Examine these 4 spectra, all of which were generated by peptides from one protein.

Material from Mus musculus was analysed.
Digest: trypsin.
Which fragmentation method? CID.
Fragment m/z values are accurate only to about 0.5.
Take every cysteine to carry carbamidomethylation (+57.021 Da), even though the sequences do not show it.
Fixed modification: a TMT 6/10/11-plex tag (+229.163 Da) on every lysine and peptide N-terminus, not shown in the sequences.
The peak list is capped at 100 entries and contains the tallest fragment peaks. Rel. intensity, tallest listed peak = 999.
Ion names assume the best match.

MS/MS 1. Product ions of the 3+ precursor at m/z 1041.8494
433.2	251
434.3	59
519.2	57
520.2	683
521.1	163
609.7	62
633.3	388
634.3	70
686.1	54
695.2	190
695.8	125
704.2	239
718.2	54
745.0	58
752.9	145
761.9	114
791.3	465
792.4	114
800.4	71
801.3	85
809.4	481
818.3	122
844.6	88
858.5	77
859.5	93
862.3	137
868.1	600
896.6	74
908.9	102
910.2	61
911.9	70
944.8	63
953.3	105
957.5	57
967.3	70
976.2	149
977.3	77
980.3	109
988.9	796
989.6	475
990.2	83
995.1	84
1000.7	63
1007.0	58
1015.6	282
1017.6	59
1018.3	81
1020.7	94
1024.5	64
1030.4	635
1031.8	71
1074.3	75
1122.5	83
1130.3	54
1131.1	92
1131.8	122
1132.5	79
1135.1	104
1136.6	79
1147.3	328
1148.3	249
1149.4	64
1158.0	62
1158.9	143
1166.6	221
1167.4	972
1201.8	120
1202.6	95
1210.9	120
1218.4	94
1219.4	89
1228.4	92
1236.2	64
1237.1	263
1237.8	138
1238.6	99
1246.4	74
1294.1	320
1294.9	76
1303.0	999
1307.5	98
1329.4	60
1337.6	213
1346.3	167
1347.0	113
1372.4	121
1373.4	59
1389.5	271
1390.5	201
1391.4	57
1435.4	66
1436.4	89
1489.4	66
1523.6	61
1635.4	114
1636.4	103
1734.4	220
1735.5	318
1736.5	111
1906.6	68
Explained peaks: 433.2 (y2), 520.2 (y3), 633.3 (y4), 704.2 (y5), 791.3 (y6), 862.3 (y7), 976.2 (y8), 1147.3 (y10), 1218.4 (y11), 609.7 (y11++), 1389.5 (y13), 695.2 (y13++), 745.0 (y14++), 801.3 (y15++), 908.9 (y17++), 995.1 (y19++), 1030.4 (y20++), 967.3 (b6), 1135.1 (b8), 1236.2 (b9), 1307.5 (b10), 1435.4 (b11), 761.9 (b12++), 1635.4 (b13), 818.3 (b13++), 868.1 (b14++), 896.6 (b15++), 953.3 (b16++), 988.9 (b17++), 1017.6 (b18++), 1074.3 (b19++), 1131.8 (b20++), 1167.4 (b21++), 1210.9 (b22++), 1303.0 (b24++), 809.4 (b13-H2O++), 1122.5 (b20-H2O++), 1158.0 (b21-H2O++), 1237.1 (b23-H2O++), 434.3 (y2 13C), 521.1 (y3 13C), 634.3 (y4 13C), 792.4 (y6 13C), 977.3 (y8 13C), 1148.3 (y10 13C), 1219.4 (y11 13C), 1390.5 (y13 13C), 1636.4 (b13 13C)
Top hit: WSCCSGPATAQSLVGNAGNNASAISGK [99%]

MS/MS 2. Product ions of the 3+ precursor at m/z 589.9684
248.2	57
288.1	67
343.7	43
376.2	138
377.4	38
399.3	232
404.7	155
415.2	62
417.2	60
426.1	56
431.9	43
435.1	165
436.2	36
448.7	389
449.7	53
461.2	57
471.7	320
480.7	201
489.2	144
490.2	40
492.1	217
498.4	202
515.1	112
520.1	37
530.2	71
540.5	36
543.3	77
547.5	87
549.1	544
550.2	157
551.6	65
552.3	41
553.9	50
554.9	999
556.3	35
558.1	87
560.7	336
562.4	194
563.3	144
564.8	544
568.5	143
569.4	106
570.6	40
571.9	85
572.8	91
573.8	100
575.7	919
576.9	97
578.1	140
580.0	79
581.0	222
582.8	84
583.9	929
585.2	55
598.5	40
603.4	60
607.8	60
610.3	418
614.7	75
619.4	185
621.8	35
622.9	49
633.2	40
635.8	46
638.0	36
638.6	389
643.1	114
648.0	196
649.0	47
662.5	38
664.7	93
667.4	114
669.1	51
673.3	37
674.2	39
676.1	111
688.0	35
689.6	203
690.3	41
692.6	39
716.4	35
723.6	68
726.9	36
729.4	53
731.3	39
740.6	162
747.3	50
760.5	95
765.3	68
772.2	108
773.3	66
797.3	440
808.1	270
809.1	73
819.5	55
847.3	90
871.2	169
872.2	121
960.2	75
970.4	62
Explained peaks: 435.1 (y3), 492.1 (y4), 549.1 (y5), 808.1 (y7), 404.7 (y7++), 461.2 (y8++), 847.3 (b6), 960.2 (b7), 480.7 (b7++), 560.7 (b8++), 610.3 (b9++), 638.6 (b10++), 667.4 (b11++), 740.6 (b12++), 797.3 (b13++), 471.7 (b7-H2O++), 583.9 (parent-H2O+++), 436.2 (y3 13C), 550.2 (y5 13C), 809.1 (y7 13C)
Top hit: AQDSDTLCVGGFIR [99%]

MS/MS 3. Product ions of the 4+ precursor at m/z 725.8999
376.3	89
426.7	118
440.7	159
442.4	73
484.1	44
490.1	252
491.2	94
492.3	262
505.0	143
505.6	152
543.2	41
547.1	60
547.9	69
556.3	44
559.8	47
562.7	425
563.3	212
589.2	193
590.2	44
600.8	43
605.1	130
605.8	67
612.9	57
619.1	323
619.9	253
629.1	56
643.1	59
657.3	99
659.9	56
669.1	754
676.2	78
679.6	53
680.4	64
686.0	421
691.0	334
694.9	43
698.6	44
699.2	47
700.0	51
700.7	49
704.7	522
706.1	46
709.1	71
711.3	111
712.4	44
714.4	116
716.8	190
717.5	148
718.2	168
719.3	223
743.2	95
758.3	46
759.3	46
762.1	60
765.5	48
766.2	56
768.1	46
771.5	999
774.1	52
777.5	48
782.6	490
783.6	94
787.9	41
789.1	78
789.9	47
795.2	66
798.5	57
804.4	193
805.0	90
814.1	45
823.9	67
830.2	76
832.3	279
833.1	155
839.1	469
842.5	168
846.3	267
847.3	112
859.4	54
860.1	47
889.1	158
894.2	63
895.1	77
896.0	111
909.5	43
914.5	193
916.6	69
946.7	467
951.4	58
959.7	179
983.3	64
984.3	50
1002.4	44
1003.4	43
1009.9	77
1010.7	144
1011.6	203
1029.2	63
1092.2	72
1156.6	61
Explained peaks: 376.3 (y1), 490.1 (y2), 589.2 (y3), 718.2 (y4), 846.3 (y6), 983.3 (y7), 492.3 (y7++), 832.3 (y13++), 889.1 (y14++), 946.7 (y15++), 629.1 (b4), 743.2 (b6), 440.7 (b7++), 505.0 (b8++), 562.7 (b9++), 619.1 (b10++), 839.1 (b14++), 959.7 (b16++), 704.7 (b18+++), 771.5 (b20+++), 842.5 (b22+++), 669.1 (b11++ or y10++), 686.0 (b17+++ or b5), 782.6 (b13++ or y12++), 491.2 (y2 13C), 590.2 (y3 13C), 847.3 (y6 13C), 984.3 (y7 13C)
Top hit: AAAWGGHEDIVLNLLQHGAEVNK [99%]

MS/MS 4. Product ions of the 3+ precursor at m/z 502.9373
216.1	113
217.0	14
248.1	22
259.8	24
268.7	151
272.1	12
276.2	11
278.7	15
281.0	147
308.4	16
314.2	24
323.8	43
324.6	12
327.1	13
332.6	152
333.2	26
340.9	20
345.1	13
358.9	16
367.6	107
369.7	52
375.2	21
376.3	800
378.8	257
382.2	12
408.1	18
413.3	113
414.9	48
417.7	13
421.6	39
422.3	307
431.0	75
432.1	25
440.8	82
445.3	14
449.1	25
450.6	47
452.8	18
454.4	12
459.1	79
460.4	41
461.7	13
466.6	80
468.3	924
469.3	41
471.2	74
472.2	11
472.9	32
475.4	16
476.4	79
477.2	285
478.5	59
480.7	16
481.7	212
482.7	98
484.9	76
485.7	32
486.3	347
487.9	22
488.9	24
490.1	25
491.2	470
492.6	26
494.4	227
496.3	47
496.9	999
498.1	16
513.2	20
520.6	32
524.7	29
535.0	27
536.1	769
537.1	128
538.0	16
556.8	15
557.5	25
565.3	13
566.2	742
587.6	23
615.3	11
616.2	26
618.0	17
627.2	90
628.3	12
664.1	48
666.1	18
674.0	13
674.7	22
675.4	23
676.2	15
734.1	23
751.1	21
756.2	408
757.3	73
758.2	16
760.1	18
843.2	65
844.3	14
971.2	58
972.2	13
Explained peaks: 536.1 (y2), 268.7 (y2++), 664.1 (y3), 332.6 (y3++), 376.3 (y4++), 440.8 (y5++), 524.7 (y7++), 459.1 (b2), 627.2 (b4), 314.2 (b4++), 756.2 (b5), 378.8 (b5++), 843.2 (b6), 422.3 (b6++), 486.3 (b7++), 566.2 (b8++), 413.3 (b6-H2O++), 477.2 (b7-H2O++), 367.6 (y4-NH3++ or y4-H2O++), 496.9 (parent-H2O+++), 537.1 (y2 13C), 628.3 (b4 13C), 757.3 (b5 13C), 844.3 (b6 13C)
Top hit: QTPAESQCK [99%]

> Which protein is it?
Ankyrin repeat domain 50 (Ankrd50, F7BE84).

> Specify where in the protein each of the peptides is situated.
WSCCSGPATAQSLVGNAGNNASAISGK (4-30), AQDSDTLCVGGFIR (78-91), AAAWGGHEDIVLNLLQHGAEVNK (613-635), QTPAESQCK (1283-1291).

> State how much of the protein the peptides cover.
73 of 1390 residues (5%).